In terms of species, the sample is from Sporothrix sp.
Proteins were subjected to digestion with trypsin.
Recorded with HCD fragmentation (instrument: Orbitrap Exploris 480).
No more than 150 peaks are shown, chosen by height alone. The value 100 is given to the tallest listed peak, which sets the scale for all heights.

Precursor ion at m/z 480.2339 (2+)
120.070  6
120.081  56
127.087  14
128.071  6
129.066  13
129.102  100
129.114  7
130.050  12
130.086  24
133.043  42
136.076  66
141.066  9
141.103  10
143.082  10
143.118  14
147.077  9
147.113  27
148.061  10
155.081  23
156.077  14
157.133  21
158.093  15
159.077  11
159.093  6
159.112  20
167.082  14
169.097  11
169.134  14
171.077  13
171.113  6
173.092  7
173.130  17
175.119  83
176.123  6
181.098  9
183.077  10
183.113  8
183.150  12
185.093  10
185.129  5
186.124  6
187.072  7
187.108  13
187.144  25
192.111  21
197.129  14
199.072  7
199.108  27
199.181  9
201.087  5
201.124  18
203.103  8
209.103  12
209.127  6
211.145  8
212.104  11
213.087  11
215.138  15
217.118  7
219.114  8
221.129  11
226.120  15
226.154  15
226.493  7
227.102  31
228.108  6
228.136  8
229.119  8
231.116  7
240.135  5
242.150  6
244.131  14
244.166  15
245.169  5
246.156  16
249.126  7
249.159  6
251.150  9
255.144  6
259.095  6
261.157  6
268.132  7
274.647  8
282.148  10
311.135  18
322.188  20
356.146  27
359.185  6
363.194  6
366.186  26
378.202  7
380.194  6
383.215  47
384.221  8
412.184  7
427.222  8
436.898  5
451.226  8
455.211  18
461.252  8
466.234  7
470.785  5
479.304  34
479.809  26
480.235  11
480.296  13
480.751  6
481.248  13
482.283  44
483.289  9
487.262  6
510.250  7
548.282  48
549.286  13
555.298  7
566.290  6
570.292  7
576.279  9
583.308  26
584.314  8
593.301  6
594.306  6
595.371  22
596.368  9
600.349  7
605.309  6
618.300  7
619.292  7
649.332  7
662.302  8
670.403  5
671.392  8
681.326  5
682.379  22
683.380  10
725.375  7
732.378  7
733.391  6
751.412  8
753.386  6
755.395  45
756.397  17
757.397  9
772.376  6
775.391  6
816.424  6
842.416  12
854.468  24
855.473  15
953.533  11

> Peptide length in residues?
8 residues in total.

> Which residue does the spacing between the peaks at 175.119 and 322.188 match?
The spacing comes out at 147.069. That corresponds to phenylalanine (F), residue mass 147.068.

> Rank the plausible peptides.
(pyro)-QAQTPEFR (0.99)

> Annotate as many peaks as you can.
imm F at 120.081 | imm R at 129.114 | a2 at 155.081 | y1-NH3 at 158.093 | y1 at 175.119 | y1 M+1 at 176.123 | b2 at 183.077 | y4(2+) at 274.647 | b3 at 311.135 | y2 at 322.188 | y6-H2O(2+) at 380.194 | b4 at 412.184 | y3 at 451.226 | precursor(2+) at 480.235 | y4 at 548.282 | y4 M+1 at 549.286 | y5 at 649.332

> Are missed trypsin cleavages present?
No missed sites.

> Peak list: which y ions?
y1, y2, y3, y4 and y5.

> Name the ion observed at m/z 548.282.
Identity of m/z 548.282: y4 - the last 4 residues (PEFR), charge 1+.

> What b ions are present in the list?
b2, b3 and b4.